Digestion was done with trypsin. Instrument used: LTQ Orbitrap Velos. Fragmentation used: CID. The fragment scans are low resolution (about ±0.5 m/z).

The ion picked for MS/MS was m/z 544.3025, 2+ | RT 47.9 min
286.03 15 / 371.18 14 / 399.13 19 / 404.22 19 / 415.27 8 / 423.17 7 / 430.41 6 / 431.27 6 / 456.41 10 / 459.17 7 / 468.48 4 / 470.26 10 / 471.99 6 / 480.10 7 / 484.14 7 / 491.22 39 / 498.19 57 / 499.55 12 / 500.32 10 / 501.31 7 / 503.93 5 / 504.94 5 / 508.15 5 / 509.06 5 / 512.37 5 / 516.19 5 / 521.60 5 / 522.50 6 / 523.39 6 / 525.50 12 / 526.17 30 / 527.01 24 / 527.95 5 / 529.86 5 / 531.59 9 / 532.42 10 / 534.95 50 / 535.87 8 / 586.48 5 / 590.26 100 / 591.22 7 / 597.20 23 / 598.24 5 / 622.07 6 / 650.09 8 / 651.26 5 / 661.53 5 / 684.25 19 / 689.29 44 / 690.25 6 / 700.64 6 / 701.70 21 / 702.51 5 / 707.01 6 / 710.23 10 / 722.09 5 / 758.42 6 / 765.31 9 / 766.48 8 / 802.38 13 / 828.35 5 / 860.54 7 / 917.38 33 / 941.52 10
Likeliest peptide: GIDLVVSDAAK, probability 99%
Molecular formula: C47H82N12O17
Matched intensity: 59%
Cleavages seen: 7 of 10
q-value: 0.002
Order taken from the database: G1-I2, D8-A10
Peaks accounted for:
286.03 15 b_3 / 371.18 14 a_4 / 399.13 19 b_4 / 404.22 19 y_4 / 415.27 8 unassigned / 423.17 7 unassigned / 430.41 6 unassigned / 431.27 6 unassigned / 456.41 10 unassigned / 459.17 7 y_9++ / 468.48 4 unassigned / 470.26 10 a_5 / 471.99 6 unassigned / 480.10 7 b_5-H2O / 484.14 7 unassigned / 491.22 39 y_5 / 498.19 57 b_5 / 499.55 12 unassigned / 500.32 10 unassigned / 501.31 7 unassigned / 503.93 5 unassigned / 504.94 5 unassigned / 508.15 5 unassigned / 509.06 5 unassigned / 512.37 5 unassigned / 516.19 5 unassigned / 521.60 5 unassigned / 522.50 6 unassigned / 523.39 6 unassigned / 525.50 12 unassigned / 526.17 30 unassigned / 527.01 24 unassigned / 527.95 5 unassigned / 529.86 5 unassigned / 531.59 9 unassigned / 532.42 10 unassigned / 534.95 50 precursor-H2O++ / 535.87 8 unassigned / 586.48 5 unassigned / 590.26 100 y_6 / 591.22 7 y_6 M+1 / 597.20 23 b_6 / 598.24 5 b_6 M+1 / 622.07 6 unassigned / 650.09 8 unassigned / 651.26 5 unassigned / 661.53 5 unassigned / 684.25 19 b_7 / 689.29 44 y_7 / 690.25 6 y_7 M+1 / 700.64 6 unassigned / 701.70 21 unassigned / 702.51 5 unassigned / 707.01 6 unassigned / 710.23 10 unassigned / 722.09 5 unassigned / 758.42 6 unassigned / 765.31 9 unassigned / 766.48 8 unassigned / 802.38 13 y_8 / 828.35 5 unassigned / 860.54 7 unassigned / 917.38 33 y_9 / 941.52 10 b_10